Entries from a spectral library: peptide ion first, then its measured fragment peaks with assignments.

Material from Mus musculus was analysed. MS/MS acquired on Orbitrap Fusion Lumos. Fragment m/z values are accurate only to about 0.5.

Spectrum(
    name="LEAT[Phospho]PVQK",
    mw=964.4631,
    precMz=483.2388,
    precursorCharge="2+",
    masses=np.array([129.1,143.1,145.0,147.1,152.1,215.1,240.0,243.1,257.1,258.1,261.1,275.2,280.1,293.1,295.1,296.1,297.2,304.2,307.1,319.1,321.0,322.2,323.0,325.2,327.1,328.0,334.9,338.9,341.2,347.0,347.9,349.1,350.3,351.2,354.1,357.1,359.2,361.0,369.1,370.3,383.2,391.0,393.3,395.9,408.9,411.1,425.0,426.1,434.7,437.1,438.3,440.0,443.8,447.2,463.0,464.0,465.1,466.1,471.2,479.3,541.3,554.3,625.3,626.2]),
    heights=np.array([0.272,0.963,0.219,0.204,0.343,0.791,0.205,0.355,0.312,0.243,0.599,0.679,0.260,0.288,0.397,0.254,0.241,1.000,0.538,0.272,0.389,0.219,0.199,0.224,0.213,0.213,0.245,0.230,0.313,0.421,0.274,0.514,0.315,0.246,0.350,0.202,0.243,0.268,0.531,0.345,0.272,0.349,0.238,0.215,0.212,0.366,0.336,0.275,0.266,0.231,0.276,0.234,0.212,0.242,0.506,0.201,0.628,0.342,0.622,0.226,0.263,0.405,0.677,0.222]),
    ion=["y1-H2O","","","y1","","a2","","b2","","","","y2","","","","","","","","","","","","","","","","","","","","","","","","","","","","","","","","","","","","","","","","","","","","","","","y4","","","y5-H3PO4","y6-H3PO4","y6-H3PO4 isotope"]
)
Conf.: 99%

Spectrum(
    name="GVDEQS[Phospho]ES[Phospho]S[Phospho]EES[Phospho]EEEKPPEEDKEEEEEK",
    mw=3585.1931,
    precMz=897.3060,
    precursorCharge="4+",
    masses=np.array([129.1,130.2,136.1,147.0,157.0,199.1,217.1,240.1,241.1,243.1,245.1,258.1,259.0,272.2,276.2,282.1,310.1,337.1,373.2,405.1,438.5,468.2,496.3,534.3,568.1,573.7,595.4,637.6,663.2,696.1,696.9,710.3,727.3,728.7,735.5,744.4,745.4,747.7,751.9,771.4,781.9,792.1,795.2,808.4,817.1,817.9,823.7,825.0,848.3,849.3,853.5,872.4,878.4,884.9,889.5,914.6,920.4,926.4,1002.0,1019.5,1035.5,1212.5,1226.4,1341.5]),
    heights=np.array([0.971,0.164,0.118,0.140,0.243,0.100,0.190,0.193,0.103,0.132,0.274,0.242,0.095,0.176,0.140,0.151,0.131,0.086,0.109,0.103,0.099,0.087,0.094,0.097,0.118,0.090,0.091,0.087,0.112,0.260,0.099,0.095,0.098,0.117,0.176,1.000,0.368,0.116,0.096,0.111,0.104,0.142,0.102,0.171,0.086,0.259,0.112,0.086,0.316,0.152,0.087,0.114,0.095,0.086,0.090,0.091,0.194,0.220,0.099,0.100,0.096,0.088,0.178,0.096]),
    ion=["a2 or y1-H2O","","","y1","b2","","","","","","","y2-H2O","","b3","y2","","","","","y3","","","","y4","","","","","y5","b6 or y11 2+","","","b7-H3PO4","","","y12 2+","","","","","","y6","","","","","","","","","","","","","","","y7","","y16 2+","","y8","","",""]
)
Conf.: 99%

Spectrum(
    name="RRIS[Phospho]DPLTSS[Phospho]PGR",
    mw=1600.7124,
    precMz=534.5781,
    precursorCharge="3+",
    masses=np.array([136.1,157.1,175.1,183.0,199.4,200.1,248.2,248.8,256.9,269.7,296.4,297.1,305.8,306.8,313.1,314.8,318.9,329.2,330.2,354.7,381.2,396.7,405.7,436.4,438.3,440.1,445.6,446.4,447.8,452.4,459.9,461.4,463.5,467.2,469.5,475.3,476.1,482.3,485.2,486.2,496.2,500.3,501.7,502.7,507.6,508.3,517.3,530.5,537.2,539.5,551.2,556.3,568.2,586.3,593.4,610.3,708.3,766.4,778.3,779.3,796.4,797.4,814.4,894.3]),
    heights=np.array([0.061,0.043,0.068,0.041,0.043,0.029,0.112,0.051,0.044,0.144,0.037,0.059,1.000,0.066,0.032,0.149,0.042,0.224,0.048,0.256,0.033,0.044,0.040,0.028,0.031,0.030,0.047,0.035,0.034,0.042,0.047,0.042,0.127,0.031,0.194,0.107,0.033,0.035,0.062,0.043,0.083,0.029,0.126,0.056,0.036,0.036,0.040,0.044,0.042,0.065,0.029,0.029,0.041,0.044,0.038,0.045,0.041,0.047,0.093,0.041,0.162,0.095,0.044,0.041]),
    ion=["","","y1","","","","b4-H3PO4 2+","","","","","","b5-H3PO4 2+","","b2","","","y3","","b5 2+ or b6-H3PO4 2+","","","","","","","","","y8 2+","","","b8-H3PO4 2+","","","","","","","y5-H3PO4","","y4","","","","","","","","","","","","","y6-H3PO4","b4","b5-H3PO4","b5","","","","y8-H3PO4","","","y8"]
)
Conf.: 95%